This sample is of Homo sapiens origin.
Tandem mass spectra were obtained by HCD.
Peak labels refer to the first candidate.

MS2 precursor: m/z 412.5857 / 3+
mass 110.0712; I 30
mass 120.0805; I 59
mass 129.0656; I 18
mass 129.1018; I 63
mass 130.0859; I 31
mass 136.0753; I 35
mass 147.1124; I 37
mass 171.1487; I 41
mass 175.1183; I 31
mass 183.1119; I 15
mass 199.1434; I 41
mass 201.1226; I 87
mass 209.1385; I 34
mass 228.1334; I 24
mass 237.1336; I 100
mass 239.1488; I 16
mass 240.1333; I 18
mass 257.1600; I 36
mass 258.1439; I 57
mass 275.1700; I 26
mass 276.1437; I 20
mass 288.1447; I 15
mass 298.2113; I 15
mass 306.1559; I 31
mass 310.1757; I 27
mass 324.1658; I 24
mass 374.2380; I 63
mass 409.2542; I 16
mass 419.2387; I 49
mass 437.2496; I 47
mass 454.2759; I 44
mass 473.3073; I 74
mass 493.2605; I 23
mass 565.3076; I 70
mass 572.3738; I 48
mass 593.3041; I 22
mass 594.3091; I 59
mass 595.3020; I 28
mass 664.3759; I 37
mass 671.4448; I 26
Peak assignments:
y1	147.1124
y2	275.1700
y3	374.2380
y4	473.3073
y5	572.3738
y6	671.4448
b2	237.1336
b3	324.1658
b4	437.2496
b5	565.3076
b6	664.3759
y1-H2O	129.1018
y1-NH3	130.0859
y2-H2O	257.1600
y2-NH3	258.1439
b3-H2O	306.1559
b4-H2O	419.2387
a2	209.1385
a4	409.2542
int VV-CO	171.1487
int SI-H2O	183.1119
int VV	199.1434
int SI	201.1226
int QV	228.1334
int VVV	298.2113
imm(H)	110.0712
Best hit: HVSIQVVVVQK [almost certain, 99%]
Modifications: none
Molecular formula: C56H98N16O15
Precursor error: -3.6 ppm
Matched intensity: 73%
Source protein: Alpha-parvin (PARVA, Q9NVD7)
Residues: 210-220
Protein's organism: Homo sapiens
Order not shown by the fragments: H1-V2